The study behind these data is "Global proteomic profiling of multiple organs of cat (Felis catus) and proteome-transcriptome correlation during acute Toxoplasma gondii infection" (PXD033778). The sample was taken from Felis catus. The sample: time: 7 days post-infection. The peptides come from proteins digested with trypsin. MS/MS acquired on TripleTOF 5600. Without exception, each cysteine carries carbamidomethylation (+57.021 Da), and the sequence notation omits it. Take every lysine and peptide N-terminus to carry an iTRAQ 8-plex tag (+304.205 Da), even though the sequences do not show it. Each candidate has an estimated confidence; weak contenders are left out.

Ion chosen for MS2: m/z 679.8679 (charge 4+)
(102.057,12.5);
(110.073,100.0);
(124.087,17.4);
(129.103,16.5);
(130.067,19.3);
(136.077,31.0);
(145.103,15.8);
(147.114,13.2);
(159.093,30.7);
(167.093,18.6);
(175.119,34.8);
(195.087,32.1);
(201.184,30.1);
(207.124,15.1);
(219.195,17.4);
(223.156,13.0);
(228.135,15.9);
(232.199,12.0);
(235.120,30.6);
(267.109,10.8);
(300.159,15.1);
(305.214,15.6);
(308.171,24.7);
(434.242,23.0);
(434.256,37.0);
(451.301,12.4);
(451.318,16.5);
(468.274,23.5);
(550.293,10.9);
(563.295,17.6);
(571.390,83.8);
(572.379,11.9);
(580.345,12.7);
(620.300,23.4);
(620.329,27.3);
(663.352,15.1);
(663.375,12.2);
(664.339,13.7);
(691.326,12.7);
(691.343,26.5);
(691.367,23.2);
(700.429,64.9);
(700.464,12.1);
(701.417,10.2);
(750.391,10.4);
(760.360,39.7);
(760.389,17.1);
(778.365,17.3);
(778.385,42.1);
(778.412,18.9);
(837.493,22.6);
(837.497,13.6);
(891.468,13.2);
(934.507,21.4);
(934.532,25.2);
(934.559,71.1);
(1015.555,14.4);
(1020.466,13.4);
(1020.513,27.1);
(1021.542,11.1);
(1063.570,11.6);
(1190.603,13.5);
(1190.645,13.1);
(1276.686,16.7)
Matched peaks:
- 110.073: imm(H)
- 571.390: y5
- 934.559: y8
- 700.429: y6
- 778.385: b5
- 434.256: b1
- 175.119: y1
- 195.087: int(GH)
- 235.120: int(PH)
- 620.329: b3
- 1020.513: b7
- 308.171: int(LGH)
- 691.367: b4
- 837.493: y7
- 167.093: int(GH-CO)
- 563.295: b2
- 760.389: b5-H2O
- 1276.686: y11
- 228.135: int(LN)
- 305.214: tag ion
- 207.124: int(PH-CO)
- 664.339: b10^2
- 1190.603: b9
- 891.468: b6
- 1063.570: y9
- 267.109: int(HE)
- 750.391: a5
Proposed sequence: EEGASLELGHLNVEPHEGLLLR, 99%
Modified residues: only the fixed ones; Chemical formula: C112[13C]7H194N33[15N]O38; Monoisotopic mass: 2715.4498 Da; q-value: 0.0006; Protein: Glycosyl hydrolase family 13 catalytic domain-containing protein (SLC3A2, A0ABI8A966); Protein's organism: Felis catus